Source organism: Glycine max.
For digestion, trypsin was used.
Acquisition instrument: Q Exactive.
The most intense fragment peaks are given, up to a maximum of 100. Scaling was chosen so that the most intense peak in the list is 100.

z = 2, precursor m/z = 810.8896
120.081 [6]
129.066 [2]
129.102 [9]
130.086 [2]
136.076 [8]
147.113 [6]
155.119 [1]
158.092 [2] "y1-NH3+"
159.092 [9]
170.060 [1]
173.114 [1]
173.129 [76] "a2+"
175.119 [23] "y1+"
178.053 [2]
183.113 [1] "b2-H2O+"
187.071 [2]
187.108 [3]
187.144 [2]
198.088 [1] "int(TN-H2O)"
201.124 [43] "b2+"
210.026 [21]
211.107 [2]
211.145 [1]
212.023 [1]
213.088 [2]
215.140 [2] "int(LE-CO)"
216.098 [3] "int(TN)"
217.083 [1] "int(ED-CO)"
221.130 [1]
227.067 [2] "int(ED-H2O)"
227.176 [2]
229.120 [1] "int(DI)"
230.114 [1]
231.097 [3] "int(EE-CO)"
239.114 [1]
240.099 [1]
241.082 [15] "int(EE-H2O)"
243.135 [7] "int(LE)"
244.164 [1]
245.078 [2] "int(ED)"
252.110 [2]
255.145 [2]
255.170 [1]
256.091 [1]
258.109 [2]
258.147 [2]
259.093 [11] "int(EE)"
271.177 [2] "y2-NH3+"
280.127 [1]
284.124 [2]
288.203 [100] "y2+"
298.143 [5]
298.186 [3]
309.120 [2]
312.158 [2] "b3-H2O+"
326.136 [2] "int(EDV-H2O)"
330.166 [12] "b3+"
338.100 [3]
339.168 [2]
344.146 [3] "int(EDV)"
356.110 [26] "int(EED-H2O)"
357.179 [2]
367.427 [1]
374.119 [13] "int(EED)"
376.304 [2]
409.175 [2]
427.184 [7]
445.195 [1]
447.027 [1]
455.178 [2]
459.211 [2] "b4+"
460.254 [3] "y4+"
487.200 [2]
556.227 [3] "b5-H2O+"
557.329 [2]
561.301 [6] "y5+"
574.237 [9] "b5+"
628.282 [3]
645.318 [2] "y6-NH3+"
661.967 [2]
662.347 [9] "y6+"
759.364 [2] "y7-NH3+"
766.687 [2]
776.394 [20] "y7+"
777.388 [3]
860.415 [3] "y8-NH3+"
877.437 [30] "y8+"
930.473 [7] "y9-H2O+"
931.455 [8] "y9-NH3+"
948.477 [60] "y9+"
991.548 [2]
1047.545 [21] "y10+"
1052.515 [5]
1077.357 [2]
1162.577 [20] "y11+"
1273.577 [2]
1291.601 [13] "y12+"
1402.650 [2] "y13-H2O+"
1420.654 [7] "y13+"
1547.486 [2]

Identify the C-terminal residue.
R, arginine.

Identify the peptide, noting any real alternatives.
1. SLEEDVATNTTGDIR (confident)

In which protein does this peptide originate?
Annexin (LOC100782110, I1M0U7), residues 131 to 145; it is shared, with other genes numbering 1.

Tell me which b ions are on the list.
b2, b3, b4 and b5.

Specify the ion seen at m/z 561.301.
m/z: 561.301 | Ion: y5+ | Description: the last 5 residues (TGDIR), charge 1+